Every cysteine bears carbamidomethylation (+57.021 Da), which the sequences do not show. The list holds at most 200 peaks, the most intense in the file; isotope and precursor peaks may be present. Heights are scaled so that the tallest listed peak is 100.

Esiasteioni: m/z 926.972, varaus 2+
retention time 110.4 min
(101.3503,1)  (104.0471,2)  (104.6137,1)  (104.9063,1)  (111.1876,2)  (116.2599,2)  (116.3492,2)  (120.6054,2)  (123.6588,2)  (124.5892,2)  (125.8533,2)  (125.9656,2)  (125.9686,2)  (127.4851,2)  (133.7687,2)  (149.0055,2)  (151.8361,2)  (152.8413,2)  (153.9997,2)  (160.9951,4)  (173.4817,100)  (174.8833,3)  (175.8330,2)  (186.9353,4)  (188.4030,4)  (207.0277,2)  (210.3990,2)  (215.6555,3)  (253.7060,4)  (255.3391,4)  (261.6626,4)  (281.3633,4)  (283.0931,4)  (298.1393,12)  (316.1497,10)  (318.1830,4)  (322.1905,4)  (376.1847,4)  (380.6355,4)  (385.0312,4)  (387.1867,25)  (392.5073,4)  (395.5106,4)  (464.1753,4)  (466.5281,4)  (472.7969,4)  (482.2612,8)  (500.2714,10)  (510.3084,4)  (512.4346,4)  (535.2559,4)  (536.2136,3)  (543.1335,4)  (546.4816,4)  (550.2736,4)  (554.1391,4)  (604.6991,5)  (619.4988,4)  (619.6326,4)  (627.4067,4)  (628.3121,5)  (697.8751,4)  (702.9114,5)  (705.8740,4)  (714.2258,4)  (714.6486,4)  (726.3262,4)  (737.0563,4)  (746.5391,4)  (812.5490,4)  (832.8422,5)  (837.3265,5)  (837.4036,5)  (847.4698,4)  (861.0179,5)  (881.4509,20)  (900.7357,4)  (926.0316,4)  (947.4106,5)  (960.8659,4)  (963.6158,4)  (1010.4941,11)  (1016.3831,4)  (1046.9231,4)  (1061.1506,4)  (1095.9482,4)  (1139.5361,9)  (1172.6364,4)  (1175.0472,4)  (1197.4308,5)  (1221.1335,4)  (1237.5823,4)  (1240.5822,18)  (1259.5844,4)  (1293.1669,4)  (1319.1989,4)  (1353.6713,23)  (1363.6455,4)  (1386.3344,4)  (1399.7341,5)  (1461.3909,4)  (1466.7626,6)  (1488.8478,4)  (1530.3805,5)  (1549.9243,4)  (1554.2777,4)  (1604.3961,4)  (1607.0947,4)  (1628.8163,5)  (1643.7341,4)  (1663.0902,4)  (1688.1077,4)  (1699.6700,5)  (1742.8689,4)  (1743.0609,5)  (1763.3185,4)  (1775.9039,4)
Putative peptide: DSLAIITEEPFVAYER (strong)
Formula: C84H129N19O28; Calculated monoisotopic mass: 1851.9254 Da; Explained intensity: 25%; Source protein: monodehydroascorbate reductase (NADH) (CHLRE_17g712100v5, A0A2K3CPN0); Position in protein: 31-46; Taxon: Chlamydomonas reinhardtii; Residues whose order the peaks leave open: D1-L3, P10-R16
Interpreted peaks: {"387.1867": "b4", "1353.6713": "y11", "881.4509": "y7", "1240.5822": "y10", "298.1393": "b3-H2O", "1010.4941": "y8", "316.1497": "b3", "500.2714": "b5", "1139.5361": "y9", "482.2612": "b5-H2O", "1466.7626": "y12", "318.1830": "internal FVA"}

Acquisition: The sample under study is from Chlamydomonas reinhardtii. Protein cleavage by trypsin. Instrument: Orbitrap Fusion, HCD.